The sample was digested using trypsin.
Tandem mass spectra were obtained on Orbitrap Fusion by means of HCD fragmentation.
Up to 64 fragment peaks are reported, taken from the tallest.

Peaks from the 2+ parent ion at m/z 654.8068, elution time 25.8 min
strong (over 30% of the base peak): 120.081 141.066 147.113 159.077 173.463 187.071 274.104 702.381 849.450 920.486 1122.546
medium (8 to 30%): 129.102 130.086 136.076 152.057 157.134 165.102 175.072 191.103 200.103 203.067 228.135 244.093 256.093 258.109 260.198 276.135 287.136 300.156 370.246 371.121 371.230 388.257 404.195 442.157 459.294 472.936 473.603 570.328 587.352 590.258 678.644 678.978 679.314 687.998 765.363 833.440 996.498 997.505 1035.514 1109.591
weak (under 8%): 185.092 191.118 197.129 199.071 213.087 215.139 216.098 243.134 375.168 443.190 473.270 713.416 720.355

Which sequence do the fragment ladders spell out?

Neutral precursor mass: 1307.599 Da, from m/z 654.8068 at charge 2+.

y-ion ladder, read starting at the C-terminus, from H2O plus a proton (19.018):
y1 147.113: +128.095 = K
y2 260.198: +113.085 = L/I
y3 388.257: +128.059 = Q
y4 459.294: +71.037 = A
y5 587.352: +128.058 = Q
y6 702.381: +115.029 = D
y7 849.450: +147.069 = F
y8 920.486: +71.036 = A
y9 1035.514: +115.028 = D
y10 1122.546: +87.032 = S
Gap between the last y ion and the whole peptide (MH+): 186.06 = a gap, perhaps W, or A + D, or E + G

b ladder, starting at 1.007 for a proton, read from the N-terminus:
b 187.071: +186.064 = a gap, perhaps W, or A + D, or E + G
b 274.104: +87.033 = S

Partial sequence: [186.064]SDAFDQAQLK. I and L are not distinguished.

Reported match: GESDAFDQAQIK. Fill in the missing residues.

Gap 186.064 -> GE (186.064)
Calculated mass 1307.599 Da; observed 1307.599 Da.

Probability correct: 99%
Peak identities: y1 (147.113); y2 (260.198); y3 (388.257); y4 (459.294); y5 (587.352); y6 (702.381); y7 (849.450); y8 (920.486); y9 (1035.514); y10 (1122.546); b2 (187.071); b3 (274.104); y1-H2O (129.102); y1-NH3 (130.086); y3-H2O (370.246); y3-NH3 (371.230); y5-NH3 (570.328); b3-H2O (256.093); b4-H2O (371.121); b5-H2O (442.157); a2 (159.077); internal SD-CO (175.072); internal QA (200.103); internal SD (203.067); internal DQ-CO (216.098); internal DQ (244.093); internal DQAQ (443.190); F immonium (120.081)